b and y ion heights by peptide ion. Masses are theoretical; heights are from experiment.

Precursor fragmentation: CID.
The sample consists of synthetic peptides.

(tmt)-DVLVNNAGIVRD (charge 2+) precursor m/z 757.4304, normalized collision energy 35
345.197 571 "b1+"; 372.704 571 "y7++"; 444.266 428 "b2+"; 557.350 571 "b3+"; 559.320 143 "y5+"; 656.418 428 "b4+"; 690.912 999 "b11++"; 770.461 143 "b5+"
858.443 428 "y8+"; 884.504 143 "b6+"; 955.541 143 "b7+"; 957.511 428 "y9+"; 1012.562 285 "b8+"; 1070.595 285 "y10+"; 1169.664 285 "y11+"

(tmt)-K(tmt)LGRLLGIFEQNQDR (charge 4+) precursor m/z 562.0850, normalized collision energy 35
175.119 90 "y1+"; 290.146 20 "y2+"; 294.218 20 "b1++"; 305.216 40 "b4+++"; 342.911 10 "b5+++"; 350.760 10 "b2++"; 379.270 20 "b3++"; 380.606 20 "b6+++"
399.613 140 "b7+++"; 418.204 60 "y3+"; 437.308 140 "b8+++"; 457.321 20 "b4++"; 468.712 30 "y7++"; 486.330 400 "b9+++"; 496.935 10 "y12+++"; 513.863 30 "b5++"
515.943 10 "y13+++"; 525.254 20 "y8++"; 529.345 859 "b10+++"; 532.247 200 "y4+"; 553.765 100 "y9++"; 570.405 30 "b6++"; 572.031 90 "b11+++"; 598.916 230 "b7++"
610.307 170 "y10++"; 652.731 100 "b13+++"; 655.458 380 "b8++"; 660.306 190 "y5+"; 666.849 20 "y11++"; 691.074 999 "b14+++"; 700.512 10 "b2+"; 728.992 230 "b9++"
773.410 40 "y13++"; 789.349 130 "y6+"; 793.513 270 "b10++"; 829.952 40 "y14++"; 857.543 90 "b11++"; 914.564 50 "b12++"; 936.417 50 "y7+"

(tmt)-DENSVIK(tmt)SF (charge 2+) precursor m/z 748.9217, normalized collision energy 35
345.197 230 "b1+"; 474.240 210 "b2+"; 588.283 140 "b3+"; 610.376 310 "y3+"; 622.866 999 "b7++"; 666.382 559 "b8++"; 675.315 749 "b4+"; 723.460 300 "y4+"
774.383 250 "b5+"; 822.529 110 "y5+"; 887.467 270 "b6+"; 909.561 170 "y6+"; 1023.604 230 "y7+"; 1152.646 220 "y8+"

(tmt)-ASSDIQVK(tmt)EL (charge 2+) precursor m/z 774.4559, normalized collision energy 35
301.207 100 "b1+"; 388.239 60 "b2+"; 475.271 50 "b3+"; 580.840 10 "y8++"; 590.298 929 "b4+"; 618.402 290 "y3+"; 644.387 689 "b8++"; 703.382 130 "b5+"
708.909 999 "b9++"; 717.471 569 "y4+"; 831.441 260 "b6+"; 845.529 180 "y5+"; 930.509 200 "b7+"; 958.613 719 "y6+"; 1073.640 90 "y7+"; 1160.672 110 "y8+"
1247.704 210 "y9+"; 1287.767 10 "b8+"

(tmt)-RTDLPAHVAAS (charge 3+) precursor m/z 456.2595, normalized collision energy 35
177.087 23 "y2+"; 301.677 372 "b3++"; 347.193 23 "y4+"; 358.219 70 "b4++"; 442.264 232 "b6++"; 510.793 999 "b7++"; 560.327 349 "b8++"; 595.846 465 "b9++"
631.364 116 "b10++"; 765.425 70 "y8+"

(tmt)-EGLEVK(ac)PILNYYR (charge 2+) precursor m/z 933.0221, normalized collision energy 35
338.182 30 "y2+"; 359.213 210 "b1+"; 416.234 250 "b2+"; 464.271 20 "b6++"; 501.246 270 "y3+"; 529.318 480 "b3+"; 554.811 10 "y8++"; 569.339 10 "b8++"
615.289 140 "y4+"; 658.361 999 "b4+"; 728.373 190 "y5+"; 757.429 819 "b5+"; 764.435 130 "b11++"; 841.457 50 "y6+"; 927.535 60 "b6+"; 938.509 609 "y7+"
1024.588 60 "b7+"; 1108.615 709 "y8+"; 1137.672 240 "b8+"; 1207.683 689 "y9+"; 1250.756 140 "b9+"; 1336.726 440 "y10+"; 1364.799 90 "b10+"; 1449.810 110 "y11+"
1506.832 430 "y12+"; 1527.862 40 "b11+"; 1690.925 110 "b12+"